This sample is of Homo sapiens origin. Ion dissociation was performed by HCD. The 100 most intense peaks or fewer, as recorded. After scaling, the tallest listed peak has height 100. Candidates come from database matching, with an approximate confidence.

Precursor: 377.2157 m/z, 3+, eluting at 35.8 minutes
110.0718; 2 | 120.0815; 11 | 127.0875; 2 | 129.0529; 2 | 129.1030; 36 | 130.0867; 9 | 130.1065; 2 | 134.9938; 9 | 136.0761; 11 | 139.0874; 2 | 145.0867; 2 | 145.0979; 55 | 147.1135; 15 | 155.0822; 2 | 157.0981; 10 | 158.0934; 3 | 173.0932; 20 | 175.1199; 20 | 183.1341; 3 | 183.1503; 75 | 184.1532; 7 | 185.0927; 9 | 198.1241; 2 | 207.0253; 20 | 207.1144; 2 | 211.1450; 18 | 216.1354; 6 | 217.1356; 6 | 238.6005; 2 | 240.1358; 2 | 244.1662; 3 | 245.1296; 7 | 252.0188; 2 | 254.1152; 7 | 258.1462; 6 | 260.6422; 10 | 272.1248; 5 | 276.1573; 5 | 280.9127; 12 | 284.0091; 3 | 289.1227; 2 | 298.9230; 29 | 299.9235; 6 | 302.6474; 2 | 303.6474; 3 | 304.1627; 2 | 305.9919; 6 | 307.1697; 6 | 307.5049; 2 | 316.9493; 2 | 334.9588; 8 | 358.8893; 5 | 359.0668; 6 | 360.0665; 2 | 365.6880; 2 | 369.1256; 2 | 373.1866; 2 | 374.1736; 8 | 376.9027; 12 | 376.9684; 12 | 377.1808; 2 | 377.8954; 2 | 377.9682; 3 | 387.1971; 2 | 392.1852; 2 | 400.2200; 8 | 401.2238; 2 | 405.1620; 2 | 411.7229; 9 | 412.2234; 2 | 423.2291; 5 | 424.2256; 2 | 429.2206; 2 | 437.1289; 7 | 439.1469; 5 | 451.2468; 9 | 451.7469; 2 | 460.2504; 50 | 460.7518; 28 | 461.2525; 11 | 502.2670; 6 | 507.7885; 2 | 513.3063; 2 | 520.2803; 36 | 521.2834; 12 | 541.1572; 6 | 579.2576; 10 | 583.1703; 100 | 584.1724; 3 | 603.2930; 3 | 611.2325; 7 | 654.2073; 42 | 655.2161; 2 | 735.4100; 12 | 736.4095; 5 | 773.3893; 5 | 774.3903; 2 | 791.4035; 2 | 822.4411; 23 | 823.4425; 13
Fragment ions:
* 120.08 = F immonium
* 129.10 = y1-H2O
* 130.09 = y1-NH3
* 130.11 = y1-H2O iso1
* 147.11 = y1
* 183.15 = a2
* 184.15 = a2 iso1
* 211.15 = b2
* 254.12 = PSS-H2O internal
* 258.15 = y2-H2O
* 260.64 = y4^2
* 272.12 = PSS internal
* 276.16 = y2
* 307.17 = y8^3
* 307.50 = y8^3 iso1
* 374.17 = PFQ(deam) internal
* 400.22 = PSSK internal
* 401.22 = PSSK internal iso1
* 411.72 = y7^2
* 412.22 = y7^2 iso1
* 423.23 = y3
* 451.25 = y8-H2O^2
* 451.75 = y8-H2O^2 iso1
* 460.25 = y8^2
* 460.75 = y8^2 iso1
* 461.25 = y8^2 iso2
* 502.27 = y4-H2O
* 507.79 = y9-H2O^2
* 520.28 = y4
* 521.28 = y4 iso1
* 735.41 = y6
* 736.41 = y6 iso1
* 822.44 = y7
* 823.44 = y7 iso1
Leading candidate: PLPSSKPFQ(deam)K
Estimated confidence: 0.99
Not ruled out: -
PTMs: deamidation on Q9 | Formula: C53H84N12O15 | Precursor error: +6.5 ppm | Intensity explained: 46% | Cleavages seen: 7 of 9 | Organism: Homo sapiens | Observed mass: 1128.625 Da | Order not shown by the fragments: P1-L2, S5-K6